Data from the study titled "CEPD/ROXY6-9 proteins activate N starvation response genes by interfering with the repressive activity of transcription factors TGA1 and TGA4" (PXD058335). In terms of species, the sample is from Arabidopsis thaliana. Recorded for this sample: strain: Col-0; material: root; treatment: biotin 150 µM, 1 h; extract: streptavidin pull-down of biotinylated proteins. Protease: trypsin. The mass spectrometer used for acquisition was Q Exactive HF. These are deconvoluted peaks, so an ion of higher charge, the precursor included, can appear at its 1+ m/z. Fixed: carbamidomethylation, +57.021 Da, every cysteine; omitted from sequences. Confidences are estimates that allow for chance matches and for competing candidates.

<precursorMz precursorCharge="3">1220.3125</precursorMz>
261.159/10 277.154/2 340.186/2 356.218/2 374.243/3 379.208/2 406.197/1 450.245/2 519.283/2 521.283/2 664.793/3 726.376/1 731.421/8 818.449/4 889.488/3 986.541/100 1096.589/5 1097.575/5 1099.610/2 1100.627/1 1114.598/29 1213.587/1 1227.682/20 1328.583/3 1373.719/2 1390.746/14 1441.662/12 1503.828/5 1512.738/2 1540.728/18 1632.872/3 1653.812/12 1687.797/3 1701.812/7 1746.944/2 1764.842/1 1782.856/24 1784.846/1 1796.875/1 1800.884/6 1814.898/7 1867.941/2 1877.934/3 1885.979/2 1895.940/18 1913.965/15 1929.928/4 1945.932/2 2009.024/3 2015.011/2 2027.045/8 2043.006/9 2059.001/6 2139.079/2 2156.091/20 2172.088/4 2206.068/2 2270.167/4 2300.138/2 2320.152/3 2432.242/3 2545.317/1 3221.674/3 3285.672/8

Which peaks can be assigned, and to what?
379.21 (y3); 450.25 (y4); 521.28 (y5); 731.42 (y7); 818.45 (y8); 889.49 (y9); 986.54 (y10); 1114.60 (y11); 1227.68 (y12); 1390.75 (y13); 1503.83 (y14); 1632.87 (y15); 3285.67 (y29); 261.16 (b2); 374.24 (b3); 1099.61 (b9); 1701.81 (b14); 1814.90 (b15); 1913.97 (b16); 2027.05 (b17); 2156.09 (b18); 2432.24 (b20); 2545.32 (b21); 1096.59 (y11-H2O); 1097.58 (y11-NH3); 1373.72 (y13-NH3); 3221.67 (y29-CH4SO); 1796.88 (b15-H2O); 1895.94 (b16-H2O); 2009.02 (b17-H2O); 2139.08 (b18-NH3); 1885.98 (a16); 277.15 (int LY); 340.19 (int PLE); 356.22 (int LEL); 406.20 (int ELY); 519.28 (int LELY); 726.38 (int PLETER)

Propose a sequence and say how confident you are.
* FLIPLETERPM[+15.9949]ENDLVLELYLQPASPLAAGFR, very high, 99%

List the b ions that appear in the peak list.
b2, b3, b9, b14, b15, b16, b17, b18, b20 and b21.

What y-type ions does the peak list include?
y3, y4, y5, y7, y8, y9, y10, y11, y12, y13, y14, y15 and y29.